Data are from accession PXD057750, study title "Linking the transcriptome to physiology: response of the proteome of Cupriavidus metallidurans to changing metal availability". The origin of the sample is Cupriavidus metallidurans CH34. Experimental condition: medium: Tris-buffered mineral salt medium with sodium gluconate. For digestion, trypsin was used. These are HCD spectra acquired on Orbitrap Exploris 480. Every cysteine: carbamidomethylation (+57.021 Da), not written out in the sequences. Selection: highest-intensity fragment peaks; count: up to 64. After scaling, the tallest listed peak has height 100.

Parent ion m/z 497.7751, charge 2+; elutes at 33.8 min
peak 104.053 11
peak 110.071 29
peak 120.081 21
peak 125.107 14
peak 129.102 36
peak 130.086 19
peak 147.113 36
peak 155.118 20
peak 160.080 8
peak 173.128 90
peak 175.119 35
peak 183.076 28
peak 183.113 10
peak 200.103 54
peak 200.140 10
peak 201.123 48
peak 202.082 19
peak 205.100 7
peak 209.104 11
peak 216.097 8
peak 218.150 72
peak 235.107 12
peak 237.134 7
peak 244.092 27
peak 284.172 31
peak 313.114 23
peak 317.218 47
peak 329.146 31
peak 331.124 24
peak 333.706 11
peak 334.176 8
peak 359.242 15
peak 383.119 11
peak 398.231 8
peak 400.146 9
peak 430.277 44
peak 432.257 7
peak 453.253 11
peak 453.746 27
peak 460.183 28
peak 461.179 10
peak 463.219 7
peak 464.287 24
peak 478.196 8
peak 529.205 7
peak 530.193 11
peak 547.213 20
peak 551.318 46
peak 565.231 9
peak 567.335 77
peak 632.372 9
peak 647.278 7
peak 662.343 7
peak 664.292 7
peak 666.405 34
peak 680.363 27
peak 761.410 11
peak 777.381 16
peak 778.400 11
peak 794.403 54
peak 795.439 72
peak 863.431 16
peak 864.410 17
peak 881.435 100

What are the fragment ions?
y1 175.119, y3 359.242, y4 430.277, y5 567.335, y5++ 284.172, y6 666.405, y6++ 333.706, y7++ 398.231, b2 200.103, b3 329.146, y8-H2O++ 453.253, y8-NH3++ 453.746, b2-NH3 183.076, imm. H 110.071

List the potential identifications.
AQEVHAALR, probability 99%